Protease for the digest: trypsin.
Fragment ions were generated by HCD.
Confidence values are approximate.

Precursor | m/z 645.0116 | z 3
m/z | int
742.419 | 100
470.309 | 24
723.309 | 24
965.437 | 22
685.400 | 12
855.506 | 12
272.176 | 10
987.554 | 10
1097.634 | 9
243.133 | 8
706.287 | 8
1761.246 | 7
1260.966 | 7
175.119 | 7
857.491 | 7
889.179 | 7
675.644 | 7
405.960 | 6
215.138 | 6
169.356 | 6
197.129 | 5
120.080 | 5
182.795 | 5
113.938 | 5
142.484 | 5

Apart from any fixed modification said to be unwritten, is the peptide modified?
Yes. Reportable: oxidation on M1.

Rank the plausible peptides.
M(+15.99)LYNNALELIGNTPVVR (secure, 99%)

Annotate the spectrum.
y1	175.12
b2-64	197.13
internal LE-28	215.14
internal LE	243.13
y4	470.31
y6	685.40
b6-17	706.29
b6	723.31
y7	742.42
y8	855.51
b8	965.44
y10	1097.63

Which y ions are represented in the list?
y1, y4, y6, y7, y8 and y10.

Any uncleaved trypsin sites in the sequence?
Zero missed sites.

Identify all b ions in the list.
b6 and b8.

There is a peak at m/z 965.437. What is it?
Peak m/z 965.437 -> b8: the first 8 residues (MLYNNALE), charge 1+.